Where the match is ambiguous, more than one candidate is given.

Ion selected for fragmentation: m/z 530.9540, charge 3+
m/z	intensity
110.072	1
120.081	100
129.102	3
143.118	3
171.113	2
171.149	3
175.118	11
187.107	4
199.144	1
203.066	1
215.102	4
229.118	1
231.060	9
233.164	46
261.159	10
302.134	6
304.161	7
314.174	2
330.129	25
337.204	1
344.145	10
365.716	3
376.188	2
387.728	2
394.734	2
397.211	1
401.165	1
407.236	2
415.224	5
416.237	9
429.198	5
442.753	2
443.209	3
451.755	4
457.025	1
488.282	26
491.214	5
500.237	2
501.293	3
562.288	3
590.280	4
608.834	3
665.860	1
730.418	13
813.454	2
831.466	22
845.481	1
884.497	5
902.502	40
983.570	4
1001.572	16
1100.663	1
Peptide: FLDDVVATK[+114.0429]ALER
Conf.: secure, 99%
Could also be: none
Mods: a diglycine remnant of ubiquitin on K9
Formula: C70H115N19O23
Calculated monoisotopic mass: 1589.8413 Da
Precursor error: -0.7 ppm
Intensity explained: 91%
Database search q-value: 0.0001
Species: Mus musculus
Ions assigned:
120.08 → imm. F
143.12 → internal VA-CO
171.11 → internal VA
171.15 → internal VV-CO
175.12 → y1
187.11 → internal DV-CO
199.14 → internal VV
203.07 → internal DD-CO
215.10 → internal DV
229.12 → internal LD
231.06 → internal DD
233.16 → a2
261.16 → b2
304.16 → y2
330.13 → internal DDV
344.15 → internal LDD
365.72 → y5^2
376.19 → b3
407.24 → y6-H2O^2
416.24 → y6^2
429.20 → internal DDVV
442.75 → y7-H2O^2
451.76 → y7^2
488.28 → y4
491.21 → b4
501.29 → y8^2
562.29 → a5
590.28 → b5
730.42 → y5
813.45 → y6-H2O
831.47 → y6
884.50 → y7-H2O
902.50 → y7
983.57 → y8-H2O
1001.57 → y8

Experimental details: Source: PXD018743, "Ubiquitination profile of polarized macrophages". Sample species: Mus musculus. Experimental condition: material: macrophages; treatment: lipopolysaccharide; extract: K-ε-GG ubiquitin remnant peptide enrichment. Proteins were subjected to digestion with trypsin. How were the spectra acquired? On Q Exactive, using HCD.